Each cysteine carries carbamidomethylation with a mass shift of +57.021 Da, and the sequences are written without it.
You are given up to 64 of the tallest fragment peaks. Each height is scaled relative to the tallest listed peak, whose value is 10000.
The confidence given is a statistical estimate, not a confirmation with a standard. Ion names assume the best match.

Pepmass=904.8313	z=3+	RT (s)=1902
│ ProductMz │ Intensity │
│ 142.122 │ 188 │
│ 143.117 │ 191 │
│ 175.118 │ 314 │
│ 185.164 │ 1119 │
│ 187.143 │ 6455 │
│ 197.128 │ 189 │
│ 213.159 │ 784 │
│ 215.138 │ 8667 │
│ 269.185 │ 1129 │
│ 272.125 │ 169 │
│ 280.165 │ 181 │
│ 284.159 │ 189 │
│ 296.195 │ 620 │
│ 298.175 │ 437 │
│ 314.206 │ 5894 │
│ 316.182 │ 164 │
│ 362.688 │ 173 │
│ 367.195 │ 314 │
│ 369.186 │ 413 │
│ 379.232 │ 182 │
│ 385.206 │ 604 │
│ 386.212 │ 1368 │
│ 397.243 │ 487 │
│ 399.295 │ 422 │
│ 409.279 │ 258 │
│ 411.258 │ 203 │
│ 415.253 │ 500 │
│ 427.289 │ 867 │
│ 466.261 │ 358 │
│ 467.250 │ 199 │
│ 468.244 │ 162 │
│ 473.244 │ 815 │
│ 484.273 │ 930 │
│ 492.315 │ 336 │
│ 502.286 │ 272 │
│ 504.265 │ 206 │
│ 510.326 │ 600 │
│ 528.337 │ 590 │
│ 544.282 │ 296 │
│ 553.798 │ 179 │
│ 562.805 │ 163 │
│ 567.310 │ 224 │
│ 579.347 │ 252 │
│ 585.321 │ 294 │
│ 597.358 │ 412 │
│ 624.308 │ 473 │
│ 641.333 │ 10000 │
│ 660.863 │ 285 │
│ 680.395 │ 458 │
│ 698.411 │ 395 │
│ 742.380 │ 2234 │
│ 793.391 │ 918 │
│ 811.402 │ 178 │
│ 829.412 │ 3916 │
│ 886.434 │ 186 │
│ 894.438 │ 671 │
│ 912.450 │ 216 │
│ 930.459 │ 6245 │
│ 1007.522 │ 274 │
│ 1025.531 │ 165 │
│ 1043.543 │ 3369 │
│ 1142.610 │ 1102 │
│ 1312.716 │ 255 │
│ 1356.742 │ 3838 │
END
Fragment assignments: 175.118 = y1; 185.164 = int LV-CO; 187.143 = int TL-CO; 197.128 = int TL-H2O; 213.159 = int LV; 215.138 = int TL; 272.125 = b2; 296.195 = int TLV-H2O; 314.206 = int TLV; 362.688 = y7-H2O²⁺; 369.186 = y3-NH3; 386.212 = y3; 427.289 = int TLVI; 473.244 = y4; 544.282 = y5; 562.805 = y11-H2O²⁺; 624.308 = y6-NH3; 641.333 = y6; 742.380 = y7; 811.402 = y8-H2O; 829.412 = y8; 912.450 = y9-H2O; 930.459 = y9; 1025.531 = y10-H2O; 1043.543 = y10; 1142.610 = y11
Candidate: (carb)-IDMLQAEVTALKTLVITSTPASPNR
ID confidence: probable
Modified residues: carbamylation on the N-terminus; Molecular formula: C117H202N32O39S; Monoisotopic mass: 2711.4528 Da; Error: +7.1 ppm; Cleavages seen: 11 of 24; Observed mass: 2711.472 Da; Residues whose order the peaks leave open: I1-D2, M3-L14, P23-N24

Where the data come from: Derived from Homo sapiens. The protease used was trypsin. Note that fragmentation was by HCD.